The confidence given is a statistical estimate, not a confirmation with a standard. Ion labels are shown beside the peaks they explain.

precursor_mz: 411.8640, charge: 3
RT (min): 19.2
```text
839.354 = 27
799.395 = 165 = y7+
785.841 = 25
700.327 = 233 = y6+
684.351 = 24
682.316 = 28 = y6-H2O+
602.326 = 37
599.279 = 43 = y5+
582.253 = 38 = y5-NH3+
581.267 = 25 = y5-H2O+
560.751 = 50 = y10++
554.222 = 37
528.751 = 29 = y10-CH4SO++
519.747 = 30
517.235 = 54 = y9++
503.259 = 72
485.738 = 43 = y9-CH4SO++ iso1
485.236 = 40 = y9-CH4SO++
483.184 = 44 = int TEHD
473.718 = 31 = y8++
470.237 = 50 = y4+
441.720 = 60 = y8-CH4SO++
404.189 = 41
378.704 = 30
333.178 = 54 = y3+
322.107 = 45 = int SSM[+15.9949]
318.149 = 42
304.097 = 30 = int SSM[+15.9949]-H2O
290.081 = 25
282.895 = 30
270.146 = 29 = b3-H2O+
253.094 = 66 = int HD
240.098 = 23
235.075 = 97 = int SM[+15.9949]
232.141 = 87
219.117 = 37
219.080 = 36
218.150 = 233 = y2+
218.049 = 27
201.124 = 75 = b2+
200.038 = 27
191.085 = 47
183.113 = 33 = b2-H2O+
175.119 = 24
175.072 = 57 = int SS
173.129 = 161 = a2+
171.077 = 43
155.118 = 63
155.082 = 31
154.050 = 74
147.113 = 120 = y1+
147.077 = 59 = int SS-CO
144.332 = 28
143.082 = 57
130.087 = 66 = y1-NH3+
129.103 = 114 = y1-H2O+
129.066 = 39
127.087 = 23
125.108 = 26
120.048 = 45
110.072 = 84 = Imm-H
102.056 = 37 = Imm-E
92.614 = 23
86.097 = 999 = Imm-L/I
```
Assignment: LSSM[+15.9949]VTEHDAK - 0.99
Chemical formula: C50H84N14O20S | Calculated mass: 1232.5707 Da | Precursor error: -0.4 ppm | Matched intensity: 74% | Bond coverage: 10 of 10 | Protein: Tyrosine--tRNA ligase (YARS1, A0A671U9R7) | Protein's organism: Sparus aurata

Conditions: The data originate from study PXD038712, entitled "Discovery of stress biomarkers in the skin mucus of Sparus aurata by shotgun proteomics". Organism of origin: Sparus aurata. Experimental condition: material: skin mucus; treatment: repeated net-handling. Proteins were subjected to digestion with trypsin. Instrument | Q Exactive.